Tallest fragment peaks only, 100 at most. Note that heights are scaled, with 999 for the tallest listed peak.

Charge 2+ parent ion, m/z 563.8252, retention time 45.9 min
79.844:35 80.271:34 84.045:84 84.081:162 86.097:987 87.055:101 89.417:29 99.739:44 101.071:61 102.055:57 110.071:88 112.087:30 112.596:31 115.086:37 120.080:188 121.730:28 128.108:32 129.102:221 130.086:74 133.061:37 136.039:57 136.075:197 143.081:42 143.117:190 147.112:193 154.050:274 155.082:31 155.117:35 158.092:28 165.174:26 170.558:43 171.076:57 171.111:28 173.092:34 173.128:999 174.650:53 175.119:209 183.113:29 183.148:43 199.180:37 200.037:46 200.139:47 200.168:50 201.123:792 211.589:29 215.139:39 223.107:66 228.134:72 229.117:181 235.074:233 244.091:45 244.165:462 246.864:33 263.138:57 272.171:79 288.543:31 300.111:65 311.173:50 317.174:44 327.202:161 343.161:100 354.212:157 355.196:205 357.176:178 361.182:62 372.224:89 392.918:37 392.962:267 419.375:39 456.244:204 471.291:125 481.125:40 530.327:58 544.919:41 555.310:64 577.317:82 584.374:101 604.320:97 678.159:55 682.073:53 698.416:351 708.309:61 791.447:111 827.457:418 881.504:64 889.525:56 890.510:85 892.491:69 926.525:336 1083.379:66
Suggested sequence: SLVENIVQPK, probability 99%
PTMs: none
Elemental formula: C50H87N13O16
Calculated monoisotopic mass: 1125.6394 Da
Matched intensity: 63%
Bond coverage: 8 of 9
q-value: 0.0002
From protein: Putative single-stranded DNA-binding protein mssp-1 (A0A3Q0KIB7)
Taxon: Schistosoma mansoni
Peaks accounted for: imm(E-H2O) = 84.045; imm(K-NH3) = 84.081; imm(L/I) = 86.097; imm(N) = 87.055; imm(Q) = 101.071; imm(E) = 102.055; y(1)-H2O = 129.102; y(1)-NH3 = 130.086; y(1) = 147.112; a(2) = 173.128; b(2)-H2O = 183.113; int NI-CO = 200.139; b(2) = 201.123; int NI = 228.134; int VE = 229.117; int EN = 244.091; y(2) = 244.165; int NIV = 327.202; int VEN = 343.161; y(3)-H2O = 354.212; y(3)-NH3 = 355.196; int ENI = 357.176; y(3) = 372.224; int LVEN = 456.244; y(4) = 471.291; precursor-NH3(2+) = 555.310; y(5) = 584.374; y(6) = 698.416; y(7) = 827.457; y(8) = 926.525

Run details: Sampled organism(s): Schistosoma mansoni. Reanalysis of shotgun proteomics data from dissected esophageal fragments of adult Schistosoma mansoni worms, aimed at characterising esophageal gland proteins (such as MEG proteins) as potential vaccine antigens. The original design compared esophageal fragments with the posterior male body as a reference proteome. Sample details: material: esophageal fragment of adult worm; time: adult, 45 days after mouse infection. Enzyme used for proteolysis: trypsin. Instrument = Q Exactive HF.